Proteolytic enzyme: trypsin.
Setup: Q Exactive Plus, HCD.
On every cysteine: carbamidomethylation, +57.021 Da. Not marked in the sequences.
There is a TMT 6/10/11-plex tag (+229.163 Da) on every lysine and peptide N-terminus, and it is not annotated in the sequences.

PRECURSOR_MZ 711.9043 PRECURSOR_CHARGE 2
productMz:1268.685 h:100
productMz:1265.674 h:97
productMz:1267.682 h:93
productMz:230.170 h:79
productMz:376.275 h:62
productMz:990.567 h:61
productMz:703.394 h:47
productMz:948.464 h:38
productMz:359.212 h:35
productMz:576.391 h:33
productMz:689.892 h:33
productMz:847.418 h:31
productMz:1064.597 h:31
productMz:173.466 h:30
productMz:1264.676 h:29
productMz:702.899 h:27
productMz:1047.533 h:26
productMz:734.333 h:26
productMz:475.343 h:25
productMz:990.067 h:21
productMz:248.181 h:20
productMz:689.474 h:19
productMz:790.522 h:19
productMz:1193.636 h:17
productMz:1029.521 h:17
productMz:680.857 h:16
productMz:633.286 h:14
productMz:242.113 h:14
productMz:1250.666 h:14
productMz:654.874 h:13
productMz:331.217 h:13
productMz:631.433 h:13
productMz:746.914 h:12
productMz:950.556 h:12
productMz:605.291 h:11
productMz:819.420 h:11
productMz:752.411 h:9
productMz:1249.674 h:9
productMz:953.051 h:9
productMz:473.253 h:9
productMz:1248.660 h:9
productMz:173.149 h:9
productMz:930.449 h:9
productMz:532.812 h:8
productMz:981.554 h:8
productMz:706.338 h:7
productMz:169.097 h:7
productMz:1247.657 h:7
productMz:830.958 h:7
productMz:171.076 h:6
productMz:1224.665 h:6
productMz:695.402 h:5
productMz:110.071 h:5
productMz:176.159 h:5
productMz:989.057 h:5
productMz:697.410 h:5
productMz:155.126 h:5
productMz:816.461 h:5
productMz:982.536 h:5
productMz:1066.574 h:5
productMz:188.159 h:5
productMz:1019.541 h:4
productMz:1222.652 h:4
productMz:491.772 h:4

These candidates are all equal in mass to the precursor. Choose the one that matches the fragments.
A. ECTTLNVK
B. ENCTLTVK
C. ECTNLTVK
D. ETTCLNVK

B, namely ENCTLTVK. Matched ions (b and y): 7 for A, 14 for B, 11 for C and 7 for D.

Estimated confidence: 0.99
Fragment ions: y1 = 376.275 | y2 = 475.343 | y3 = 576.391 | y4 = 689.474 | y5 = 790.522 | y6 = 950.556 | y7 = 1064.597 | b1 = 359.212 | b2 = 473.253 | b3 = 633.286 | b4 = 734.333 | b5 = 847.418 | b6 = 948.464 | b7 = 1047.533 | b6-H2O = 930.449 | b7-H2O = 1029.521 | a1 = 331.217 | a3 = 605.291 | a4 = 706.338 | a5 = 819.420 | a7 = 1019.541 | precursor-H2O^2 = 702.899 | precursor-NH3^2 = 703.394 | tag ion = 230.170